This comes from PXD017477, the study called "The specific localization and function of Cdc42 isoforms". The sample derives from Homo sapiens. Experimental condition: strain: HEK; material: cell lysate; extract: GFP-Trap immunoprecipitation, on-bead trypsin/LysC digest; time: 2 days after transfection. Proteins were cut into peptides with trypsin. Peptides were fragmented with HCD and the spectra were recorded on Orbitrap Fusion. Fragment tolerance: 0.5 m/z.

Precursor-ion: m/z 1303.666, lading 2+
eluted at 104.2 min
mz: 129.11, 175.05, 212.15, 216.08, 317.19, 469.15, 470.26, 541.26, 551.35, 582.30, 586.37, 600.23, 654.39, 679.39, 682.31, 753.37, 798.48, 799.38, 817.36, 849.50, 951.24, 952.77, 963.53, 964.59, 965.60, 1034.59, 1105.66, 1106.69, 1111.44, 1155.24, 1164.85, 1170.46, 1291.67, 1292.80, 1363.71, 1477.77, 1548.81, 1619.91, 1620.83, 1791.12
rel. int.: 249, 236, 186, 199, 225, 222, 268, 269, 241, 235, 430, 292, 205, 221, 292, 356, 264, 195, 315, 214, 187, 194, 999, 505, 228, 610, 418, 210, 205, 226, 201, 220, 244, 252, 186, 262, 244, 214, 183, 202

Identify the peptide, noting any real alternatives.
- STQSTLQAGLAADAWAAPIAMQIYK (prob. 99%)

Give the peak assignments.
963.53 y8 | 1034.59 y9 | 964.59 y8 M+1 | 1105.66 y10 | 753.37 y6 | 817.36 b8 | 600.23 b6-H2O | 682.31 y5 | 1477.77 y13 | 129.11 y1-H2O | 1291.67 y11 | 1548.81 y14 | 551.35 y4 | 317.19 b3 | 1619.91 y15 | 849.50 y7-NH3 | 1106.69 y10 M+1 | 1620.83 y15 M+1